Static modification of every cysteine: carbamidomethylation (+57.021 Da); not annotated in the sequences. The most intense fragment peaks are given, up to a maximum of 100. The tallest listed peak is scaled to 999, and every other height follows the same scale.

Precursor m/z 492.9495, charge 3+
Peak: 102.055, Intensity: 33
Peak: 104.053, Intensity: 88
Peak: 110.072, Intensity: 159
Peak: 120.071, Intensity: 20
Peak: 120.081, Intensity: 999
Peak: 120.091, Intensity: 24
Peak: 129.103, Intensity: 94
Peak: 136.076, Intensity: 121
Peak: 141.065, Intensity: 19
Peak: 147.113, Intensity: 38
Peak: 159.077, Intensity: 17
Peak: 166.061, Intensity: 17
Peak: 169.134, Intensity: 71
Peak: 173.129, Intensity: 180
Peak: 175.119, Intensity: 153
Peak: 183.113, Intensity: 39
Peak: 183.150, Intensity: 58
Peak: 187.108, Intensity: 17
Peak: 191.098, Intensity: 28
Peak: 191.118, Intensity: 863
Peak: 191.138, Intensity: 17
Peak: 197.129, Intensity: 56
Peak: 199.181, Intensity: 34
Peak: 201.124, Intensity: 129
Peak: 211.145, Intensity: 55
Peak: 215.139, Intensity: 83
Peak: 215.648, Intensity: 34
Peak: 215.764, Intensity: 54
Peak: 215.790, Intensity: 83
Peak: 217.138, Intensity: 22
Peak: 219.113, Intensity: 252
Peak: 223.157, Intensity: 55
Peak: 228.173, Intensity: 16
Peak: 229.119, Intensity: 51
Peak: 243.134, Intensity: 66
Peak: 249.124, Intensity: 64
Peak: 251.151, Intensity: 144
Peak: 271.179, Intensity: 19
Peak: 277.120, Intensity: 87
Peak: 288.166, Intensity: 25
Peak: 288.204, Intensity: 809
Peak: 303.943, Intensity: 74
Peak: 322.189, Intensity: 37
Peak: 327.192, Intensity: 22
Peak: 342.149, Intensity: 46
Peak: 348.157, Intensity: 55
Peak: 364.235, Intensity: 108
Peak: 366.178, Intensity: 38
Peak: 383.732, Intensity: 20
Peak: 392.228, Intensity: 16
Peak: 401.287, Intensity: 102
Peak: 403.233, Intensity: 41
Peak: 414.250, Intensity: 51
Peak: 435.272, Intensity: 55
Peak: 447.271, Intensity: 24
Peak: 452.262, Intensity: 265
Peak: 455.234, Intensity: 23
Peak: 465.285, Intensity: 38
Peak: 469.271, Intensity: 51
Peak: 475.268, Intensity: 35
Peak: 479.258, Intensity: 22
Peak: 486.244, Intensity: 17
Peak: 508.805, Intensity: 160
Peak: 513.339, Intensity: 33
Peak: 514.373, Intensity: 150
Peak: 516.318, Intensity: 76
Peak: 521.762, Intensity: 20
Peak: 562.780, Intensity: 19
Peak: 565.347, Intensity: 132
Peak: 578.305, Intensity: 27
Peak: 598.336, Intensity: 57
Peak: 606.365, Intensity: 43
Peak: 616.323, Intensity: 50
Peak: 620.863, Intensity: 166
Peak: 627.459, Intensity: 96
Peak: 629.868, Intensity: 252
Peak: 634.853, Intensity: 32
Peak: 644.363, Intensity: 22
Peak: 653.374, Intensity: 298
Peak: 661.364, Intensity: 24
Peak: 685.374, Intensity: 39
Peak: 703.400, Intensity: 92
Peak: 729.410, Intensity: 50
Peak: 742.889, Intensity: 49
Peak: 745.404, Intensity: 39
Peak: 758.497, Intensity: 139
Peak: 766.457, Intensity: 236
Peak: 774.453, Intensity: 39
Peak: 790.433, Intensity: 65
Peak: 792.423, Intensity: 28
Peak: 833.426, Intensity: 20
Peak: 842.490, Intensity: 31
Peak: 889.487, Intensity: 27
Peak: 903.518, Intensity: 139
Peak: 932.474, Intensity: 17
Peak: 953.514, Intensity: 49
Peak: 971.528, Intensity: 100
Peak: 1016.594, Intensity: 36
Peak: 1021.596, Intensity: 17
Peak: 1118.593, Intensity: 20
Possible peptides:
1) AFEILHLHLDLR (99%)
Mods: none
Molecular formula: C69H109N19O17
Intensity explained: 67%
Protein: Aminopeptidase B (Rnpep, Q8VCT3)
Residues: 33-44
Stretches of unproven order: none
Fragment assignments:
175.119	y1 +R
288.204	y2 +L
403.233	y3 +D
516.318	y4 +L
653.374	y5 +H
327.192	y5++
766.457	y6 +L
383.732	y6++
903.518	y7 +H
452.262	y7++
1016.594	y8 +L
508.805	y8++
565.347	y9++ +I
629.868	y10++ +E
703.400	y11++ +F
469.271	y11+++
219.113	b2 +AF
348.157	b3 +E
271.179	y2-NH3
620.863	y10-H2O++
191.118	a2
201.124	int. LD-CO
215.139	int. EI-CO
223.157	int. LH-CO
229.119	int. LD
243.134	int. EI
249.124	int. FE-CO
251.151	int. LH
277.120	int. FE
364.235	int. ILH
366.178	int. HLD
102.055	imm(E)
110.072	imm(H)
120.081	imm(F)

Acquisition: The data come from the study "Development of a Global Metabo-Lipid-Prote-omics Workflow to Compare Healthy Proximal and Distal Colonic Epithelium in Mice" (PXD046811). The specimen is from Mus musculus. Sample details: genotype: wild type; health: healthy. The enzyme used for digestion was trypsin. Tandem mass spectra were obtained on Q Exactive HF-X by means of HCD fragmentation.